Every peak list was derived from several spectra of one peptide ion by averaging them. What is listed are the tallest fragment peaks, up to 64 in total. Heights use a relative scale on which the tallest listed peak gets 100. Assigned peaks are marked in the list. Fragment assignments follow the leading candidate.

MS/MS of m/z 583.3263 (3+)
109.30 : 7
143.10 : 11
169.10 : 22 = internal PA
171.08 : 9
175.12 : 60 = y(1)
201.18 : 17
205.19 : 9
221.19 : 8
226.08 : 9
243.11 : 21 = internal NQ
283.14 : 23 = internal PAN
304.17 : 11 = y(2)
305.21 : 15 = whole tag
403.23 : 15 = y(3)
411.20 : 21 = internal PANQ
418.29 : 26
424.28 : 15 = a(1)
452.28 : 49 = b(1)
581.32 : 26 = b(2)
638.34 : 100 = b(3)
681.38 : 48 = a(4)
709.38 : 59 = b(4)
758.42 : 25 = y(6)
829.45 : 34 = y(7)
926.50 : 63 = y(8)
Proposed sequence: (+304.21)-FEGALPANQLVER (prob. 99%)
Modified residues: an iTRAQ 8-plex tag on the N-terminus
Formula: C71[13C]7H126N21[15N]O23
Theoretical neutral mass: 1746.9571 Da
Bonds covered: 10 of 12
Order not shown by the fragments: N8-L10

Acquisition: The biological source of the sample is Arabidopsis thaliana. The fragments were produced by HCD.